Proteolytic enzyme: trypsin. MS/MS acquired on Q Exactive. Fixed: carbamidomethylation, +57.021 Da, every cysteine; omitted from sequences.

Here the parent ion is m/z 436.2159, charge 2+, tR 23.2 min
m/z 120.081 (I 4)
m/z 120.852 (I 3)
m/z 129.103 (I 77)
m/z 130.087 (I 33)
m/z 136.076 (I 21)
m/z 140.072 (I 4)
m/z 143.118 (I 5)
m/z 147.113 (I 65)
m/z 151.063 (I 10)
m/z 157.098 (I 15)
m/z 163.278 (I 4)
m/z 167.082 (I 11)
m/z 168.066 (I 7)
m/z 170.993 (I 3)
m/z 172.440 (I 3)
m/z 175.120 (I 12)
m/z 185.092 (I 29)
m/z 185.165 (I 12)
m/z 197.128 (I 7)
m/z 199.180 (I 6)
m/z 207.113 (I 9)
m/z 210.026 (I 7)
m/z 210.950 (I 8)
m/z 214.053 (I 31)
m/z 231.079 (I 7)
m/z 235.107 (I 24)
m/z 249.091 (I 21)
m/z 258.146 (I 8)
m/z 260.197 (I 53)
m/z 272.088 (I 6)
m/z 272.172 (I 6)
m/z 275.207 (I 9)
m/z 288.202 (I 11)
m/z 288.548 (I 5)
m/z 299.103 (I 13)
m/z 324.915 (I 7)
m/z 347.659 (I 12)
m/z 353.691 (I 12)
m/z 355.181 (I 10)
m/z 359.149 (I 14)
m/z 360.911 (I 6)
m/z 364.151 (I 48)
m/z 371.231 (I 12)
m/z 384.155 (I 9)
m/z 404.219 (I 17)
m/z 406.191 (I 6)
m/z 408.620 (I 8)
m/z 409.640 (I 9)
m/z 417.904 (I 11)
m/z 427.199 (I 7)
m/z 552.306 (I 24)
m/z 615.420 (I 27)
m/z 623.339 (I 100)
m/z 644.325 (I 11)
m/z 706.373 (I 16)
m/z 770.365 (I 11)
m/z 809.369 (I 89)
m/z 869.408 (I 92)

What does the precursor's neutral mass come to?
870.417 Da, which is the difference m/z − 1.00728 multiplied by 2.

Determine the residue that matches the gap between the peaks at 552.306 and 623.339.
Gap of 71.033 observed, consistent with residue mass 71.037 for alanine (A).

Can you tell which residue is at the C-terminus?
Lysine (K).

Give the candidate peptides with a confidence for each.
TM[+15.9949]AYEIK 99%

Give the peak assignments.
129.103: y1-18, 130.087: y1-17, 136.076: immonium Y, 147.113: y1, 185.092: b2-64, 231.079: b2-18, 249.091: b2, 260.197: y2, 364.151: int AYE, 371.231: y3-18, 404.219: precursor-64(2+), 552.306: y4, 623.339: y5

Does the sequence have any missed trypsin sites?
None were missed.

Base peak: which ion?
The ion observed at m/z 623.339 is y5. It represents the last 5 residues (AYEIK), charge 1+.

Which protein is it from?
Ras-related protein Rab-1B (PF3D7_0512600, A0A5K1K8H7), residues 164 to 170.

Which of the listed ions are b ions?
b2.